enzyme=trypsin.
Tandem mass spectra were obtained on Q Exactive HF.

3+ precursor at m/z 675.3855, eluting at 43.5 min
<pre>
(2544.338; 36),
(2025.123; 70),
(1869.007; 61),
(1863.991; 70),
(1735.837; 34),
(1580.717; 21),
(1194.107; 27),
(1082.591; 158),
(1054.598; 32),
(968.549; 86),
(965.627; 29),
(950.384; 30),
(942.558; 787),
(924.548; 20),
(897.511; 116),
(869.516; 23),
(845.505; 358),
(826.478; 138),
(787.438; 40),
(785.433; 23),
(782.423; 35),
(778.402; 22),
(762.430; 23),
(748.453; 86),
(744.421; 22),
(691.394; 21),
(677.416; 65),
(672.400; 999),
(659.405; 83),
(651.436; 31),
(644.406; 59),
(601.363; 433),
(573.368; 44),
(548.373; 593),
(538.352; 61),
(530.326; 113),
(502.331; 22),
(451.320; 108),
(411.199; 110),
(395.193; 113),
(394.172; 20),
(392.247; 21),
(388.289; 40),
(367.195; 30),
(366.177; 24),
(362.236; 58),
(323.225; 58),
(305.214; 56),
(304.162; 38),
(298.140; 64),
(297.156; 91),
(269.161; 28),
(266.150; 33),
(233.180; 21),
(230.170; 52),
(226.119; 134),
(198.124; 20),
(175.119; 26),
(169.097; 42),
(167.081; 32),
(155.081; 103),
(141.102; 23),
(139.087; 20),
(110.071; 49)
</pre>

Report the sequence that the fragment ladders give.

A precursor at m/z 675.3855 with charge 3+ means a neutral mass of 2023.135 Da.

y fragments, read from the C-terminus, starting with one water and one proton (19.018):
y1 451.320: +432.302 = K(+304.21)
y2 548.373: +97.053 = P
y3 677.416: +129.043 = E
y4 748.453: +71.037 = A
y5 845.505: +97.052 = P
y6 942.558: +97.053 = P
From: last y ion; to: whole peptide (MH+); difference: 1081.58 = residues left unassigned

b series, read from the N-terminus, starting from a proton (1.007):
b1 362.236: +361.229 = G with the terminal +304.21
b3 530.326: +168.090 = a gap, perhaps A + P
b4 601.363: +71.037 = A
b5 672.400: +71.037 = A
b7 826.478: +154.078 = a gap, perhaps G + P
b8 897.511: +71.033 = A
b9 968.549: +71.038 = A
b10 1082.591: +114.042 = N

What the steps support is (+304.21)-G<gap 168.090>AA<gap 154.078>AANPPAEPK(+304.21); they leave the rest open.

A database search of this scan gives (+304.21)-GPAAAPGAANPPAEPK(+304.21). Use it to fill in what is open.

- PA: calculated 168.090, observed 168.090
- PG: calculated 154.074, observed 154.078
Total: 2023.135 Da calculated, 2023.135 Da from the precursor.

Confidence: very high
Marked peaks:
451.320  y1+
548.373  y2+
677.416  y3+
748.453  y4+
845.505  y5+
942.558  y6+
362.236  b1+
530.326  b3+
601.363  b4+
672.400  b5+
826.478  b7+
897.511  b8+
968.549  b9+
1082.591  b10+
659.405  y3-H2O+
924.548  y6-H2O+
502.331  a3+
573.368  a4+
644.406  a5+
869.516  a8+
1054.598  a10+
141.102  int(PA-CO)
155.081  int(PG)
169.097  int(PA)
226.119  int(APG)
266.150  int(PPA)
297.156  int(AAPG)
298.140  int(PAE)
395.193  int(PPAE)
411.199  int(PGAAN)
305.214  cleaved tag